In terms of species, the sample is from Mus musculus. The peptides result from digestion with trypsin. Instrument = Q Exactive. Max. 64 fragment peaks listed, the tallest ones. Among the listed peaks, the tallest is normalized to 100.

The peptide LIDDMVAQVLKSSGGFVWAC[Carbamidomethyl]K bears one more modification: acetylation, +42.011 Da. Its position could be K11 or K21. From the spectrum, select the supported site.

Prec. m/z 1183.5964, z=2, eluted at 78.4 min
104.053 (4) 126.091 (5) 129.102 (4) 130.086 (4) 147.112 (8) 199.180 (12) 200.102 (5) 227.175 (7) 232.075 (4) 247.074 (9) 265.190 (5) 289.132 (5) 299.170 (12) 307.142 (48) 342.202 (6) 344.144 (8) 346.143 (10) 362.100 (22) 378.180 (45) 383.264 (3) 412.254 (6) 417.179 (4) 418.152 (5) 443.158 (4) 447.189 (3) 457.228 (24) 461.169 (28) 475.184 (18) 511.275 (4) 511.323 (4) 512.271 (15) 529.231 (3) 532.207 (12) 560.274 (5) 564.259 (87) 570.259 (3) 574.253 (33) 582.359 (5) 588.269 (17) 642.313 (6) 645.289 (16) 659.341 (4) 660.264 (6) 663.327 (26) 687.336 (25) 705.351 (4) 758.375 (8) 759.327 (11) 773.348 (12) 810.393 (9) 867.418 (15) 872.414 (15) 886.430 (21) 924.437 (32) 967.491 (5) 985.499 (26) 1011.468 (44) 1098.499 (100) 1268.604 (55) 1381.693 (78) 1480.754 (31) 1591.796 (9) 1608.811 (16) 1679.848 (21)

The assignment to K11 agrees with y2 at 307.142, y4 at 564.259 and y10 at 1098.499, while the assignment to K21 does not. The site is K11, and the peptide is written LIDDMVAQVLK[Acetyl]SSGGFVWAC[Carbamidomethyl]K.

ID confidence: very high, 99%
Annotation:
* 147.112 = y1
* 307.142 = y2
* 378.180 = y3
* 564.259 = y4
* 663.327 = y5
* 810.393 = y6
* 867.418 = y7
* 924.437 = y8
* 1011.468 = y9
* 1098.499 = y10
* 1268.604 = y11
* 1381.693 = y12
* 1480.754 = y13
* 1608.811 = y14
* 1679.848 = y15
* 227.175 = b2
* 342.202 = b3
* 457.228 = b4
* 588.269 = b5
* 687.336 = b6
* 758.375 = b7
* 886.430 = b8
* 985.499 = b9
* 129.102 = y1-H2O
* 130.086 = y1-NH3
* 289.132 = y2-H2O
* 1591.796 = y14-NH3
* 570.259 = b5-H2O
* 967.491 = b9-H2O
* 199.180 = a2
* 560.274 = a5
* 659.341 = a6
* 200.102 = int(AQ)
* 232.075 = int(AC[Carbamidomethyl])
* 247.074 = int(DM)
* 299.170 = int(VAQ)
* 344.144 = int(IDD)
* 346.143 = int(DMV)
* 362.100 = int(DDM)
* 383.264 = int(VLK[Acetyl])
* 412.254 = int(AQVL)
* 417.179 = int(DMVA)
* 418.152 = int(WAC[Carbamidomethyl])
* 461.169 = int(DDMV)
* 475.184 = int(IDDM)
* 511.323 = int(QVLK[Acetyl])
* 104.053 = imm M
* 126.091 = imm K(ac)-NH3